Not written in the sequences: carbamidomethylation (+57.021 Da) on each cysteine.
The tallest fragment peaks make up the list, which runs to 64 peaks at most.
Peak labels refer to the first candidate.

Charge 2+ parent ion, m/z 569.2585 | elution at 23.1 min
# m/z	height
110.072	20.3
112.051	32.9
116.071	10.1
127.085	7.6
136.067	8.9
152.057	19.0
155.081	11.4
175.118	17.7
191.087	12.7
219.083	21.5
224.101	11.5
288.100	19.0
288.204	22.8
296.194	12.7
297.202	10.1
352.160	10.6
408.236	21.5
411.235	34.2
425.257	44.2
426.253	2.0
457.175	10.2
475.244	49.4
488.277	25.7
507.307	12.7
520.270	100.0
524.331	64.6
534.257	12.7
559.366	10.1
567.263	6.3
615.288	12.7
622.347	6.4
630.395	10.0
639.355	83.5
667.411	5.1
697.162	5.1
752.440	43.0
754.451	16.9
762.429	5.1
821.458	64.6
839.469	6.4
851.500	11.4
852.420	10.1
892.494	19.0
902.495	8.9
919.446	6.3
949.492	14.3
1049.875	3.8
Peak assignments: 110.07: immonium H, 155.08: b2-64, 175.12: y1, 191.09: a2, 219.08: b2, 288.10: b3-98, 288.20: y2, 352.16: internal DVH, 408.24: y3-17, 411.24: y7-98(2+), 425.26: y3, 507.31: y4-17, 520.27: p-98(2+), 524.33: y4, 615.29: b6-98, 639.36: y5, 752.44: y6, 821.46: y7-98, 892.49: y8-98, 919.45: y7
Peptide candidates:
  M[Oxidation]AS[Phospho]IDVHLR - 99%
Formula: C44H77N14O17PS | Calculated monoisotopic mass: 1136.5049 Da | Precursor mass error: -2.2 ppm | Cleavages seen: 7 of 8 | Measured neutral mass: 1136.502 Da | Stretches of unproven order: M1-A2

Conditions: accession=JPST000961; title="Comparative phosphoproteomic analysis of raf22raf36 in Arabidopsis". Derived from Arabidopsis thaliana. Digested with trypsin. MS/MS acquired on TripleTOF 5600.